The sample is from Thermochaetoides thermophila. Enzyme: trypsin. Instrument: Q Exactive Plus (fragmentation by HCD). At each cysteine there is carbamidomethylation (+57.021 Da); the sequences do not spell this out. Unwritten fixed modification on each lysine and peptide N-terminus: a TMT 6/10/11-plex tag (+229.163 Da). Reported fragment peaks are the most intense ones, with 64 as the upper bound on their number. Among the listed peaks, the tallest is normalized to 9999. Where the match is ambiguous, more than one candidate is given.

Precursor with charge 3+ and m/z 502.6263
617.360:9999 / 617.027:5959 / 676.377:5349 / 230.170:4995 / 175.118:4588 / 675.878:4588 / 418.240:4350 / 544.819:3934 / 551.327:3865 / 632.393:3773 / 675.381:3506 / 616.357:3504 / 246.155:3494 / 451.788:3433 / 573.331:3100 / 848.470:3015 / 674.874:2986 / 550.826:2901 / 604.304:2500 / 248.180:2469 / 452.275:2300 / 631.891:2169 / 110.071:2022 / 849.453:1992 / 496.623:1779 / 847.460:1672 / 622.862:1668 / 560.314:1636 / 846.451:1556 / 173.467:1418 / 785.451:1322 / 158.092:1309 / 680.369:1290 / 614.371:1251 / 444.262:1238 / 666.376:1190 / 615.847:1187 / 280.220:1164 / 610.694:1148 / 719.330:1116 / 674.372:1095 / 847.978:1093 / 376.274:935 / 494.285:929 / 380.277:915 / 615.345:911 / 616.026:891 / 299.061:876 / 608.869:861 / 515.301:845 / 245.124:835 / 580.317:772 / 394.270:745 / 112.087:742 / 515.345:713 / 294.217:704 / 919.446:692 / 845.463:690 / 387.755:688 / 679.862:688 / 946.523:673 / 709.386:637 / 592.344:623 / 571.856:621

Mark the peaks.
175.118 y1, 418.240 y4, 604.304 y6, 719.330 y7, 919.446 y9, 294.217 b1^2, 451.788 b4^2, 544.819 b6^2, 573.331 b7^2, 622.862 b8^2, 666.376 b9^2, 158.092 y1-NH3, 245.124 y2-NH3, 496.623 prec-H2O^3, 112.087 imm. R-NH3, 230.170 cleaved tag

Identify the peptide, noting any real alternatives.
KTVDADGVSR [almost certain]